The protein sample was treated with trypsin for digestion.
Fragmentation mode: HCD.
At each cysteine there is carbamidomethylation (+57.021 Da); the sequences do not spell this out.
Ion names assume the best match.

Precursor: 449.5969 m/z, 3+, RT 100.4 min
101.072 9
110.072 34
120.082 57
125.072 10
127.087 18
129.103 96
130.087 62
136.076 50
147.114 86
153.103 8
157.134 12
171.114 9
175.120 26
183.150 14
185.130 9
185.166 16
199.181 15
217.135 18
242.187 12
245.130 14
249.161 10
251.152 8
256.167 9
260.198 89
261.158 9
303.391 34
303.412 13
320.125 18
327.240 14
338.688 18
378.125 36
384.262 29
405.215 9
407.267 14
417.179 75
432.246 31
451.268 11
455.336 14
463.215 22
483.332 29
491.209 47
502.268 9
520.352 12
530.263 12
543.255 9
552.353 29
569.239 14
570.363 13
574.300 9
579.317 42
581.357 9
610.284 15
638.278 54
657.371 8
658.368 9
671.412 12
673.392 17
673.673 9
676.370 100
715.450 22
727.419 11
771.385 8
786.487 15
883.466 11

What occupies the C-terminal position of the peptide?
Lysine, symbol K.

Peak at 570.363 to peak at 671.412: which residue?
Between the peaks lies a gap of 101.049, matching threonine (T), for which the residue mass is 101.048.

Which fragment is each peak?
y1 = 147.114, y2 = 260.198, y4 = 432.246, y5 = 579.317, y6 = 676.370, y6^2 = 338.688, b3 = 327.240, b4 = 384.262, b5 = 483.332, b6 = 570.363, b7 = 671.412, y1-18 = 129.103, y1-17 = 130.087, y2-18 = 242.187, b6-18 = 552.353, a5 = 455.336, internal PF-28 = 217.135, internal PF = 245.130, internal VVG = 256.167, internal FGD = 320.125, internal PFGD = 417.179, internal PFGDI = 530.263, Imm-F = 120.082

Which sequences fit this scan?
KVVGVSTPFGDIK
Estimated probability: 99%

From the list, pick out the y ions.
y1, y2, y4, y5 and y6.

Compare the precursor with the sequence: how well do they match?
The calculated m/z equals 449.5941; accordingly, the error equals +6.2 ppm.

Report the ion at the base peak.
The peak at m/z 676.370 is the ion y6, which here means the last 6 residues (PFGDIK), charge 1+.